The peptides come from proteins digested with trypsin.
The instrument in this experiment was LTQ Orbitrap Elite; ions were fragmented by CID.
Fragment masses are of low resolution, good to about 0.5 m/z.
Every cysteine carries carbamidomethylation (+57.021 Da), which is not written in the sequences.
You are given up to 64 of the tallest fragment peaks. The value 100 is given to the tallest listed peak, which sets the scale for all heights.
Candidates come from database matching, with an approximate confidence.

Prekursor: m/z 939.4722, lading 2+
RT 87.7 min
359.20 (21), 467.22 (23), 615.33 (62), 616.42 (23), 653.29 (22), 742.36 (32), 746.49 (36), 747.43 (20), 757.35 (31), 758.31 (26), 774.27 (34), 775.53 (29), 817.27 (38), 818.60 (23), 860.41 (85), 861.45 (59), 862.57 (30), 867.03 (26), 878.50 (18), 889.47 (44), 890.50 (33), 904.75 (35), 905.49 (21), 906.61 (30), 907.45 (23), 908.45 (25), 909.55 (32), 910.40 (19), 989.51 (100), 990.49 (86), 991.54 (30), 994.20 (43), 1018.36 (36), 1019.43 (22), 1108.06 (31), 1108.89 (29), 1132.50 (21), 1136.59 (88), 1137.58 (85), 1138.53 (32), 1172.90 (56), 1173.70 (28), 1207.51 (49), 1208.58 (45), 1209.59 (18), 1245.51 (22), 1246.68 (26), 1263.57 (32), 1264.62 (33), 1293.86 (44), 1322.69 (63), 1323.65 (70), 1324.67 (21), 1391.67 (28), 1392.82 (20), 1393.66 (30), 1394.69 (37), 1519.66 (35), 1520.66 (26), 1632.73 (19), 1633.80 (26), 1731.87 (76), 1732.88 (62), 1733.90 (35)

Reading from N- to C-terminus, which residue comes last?
Lysine, K.

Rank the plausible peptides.
EIELADAFENMGAQLVK
Certainty: near certain

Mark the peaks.
989.51 (y9) | 1136.59 (y10) | 860.41 (y8) | 1731.87 (b16) | 1322.69 (y12) | 1732.88 (b16 iso1) | 615.33 (y6) | 861.45 (y8 iso1) | 1207.51 (y11) | 1208.58 (y11 iso1) | 889.47 (b8) | 1018.36 (b9) | 746.49 (y7) | 1519.66 (b14) | 742.36 (b7) | 1263.57 (b11) | 1393.66 (y13) | 1391.67 (b13) | 1520.66 (b14 iso1) | 616.42 (y6 iso1) | 818.60 (y15^2) | 467.22 (b4-H2O) | 1019.43 (b9 iso1) | 653.29 (b6-H2O) | 1245.51 (b11-H2O) | 1132.50 (b10) | 359.20 (y3) | 1392.82 (b13 iso1) | 747.43 (y7 iso1) | 1632.73 (b15)

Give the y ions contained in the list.
y3, y6, y7, y8, y9, y10, y11, y12, y13 and y15.

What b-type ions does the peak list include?
b7, b8, b9, b10, b11, b13, b14, b15 and b16.

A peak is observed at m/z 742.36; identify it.
The ion at m/z 742.36 is b7, corresponding to the first 7 residues (EIELADA), charge 1+.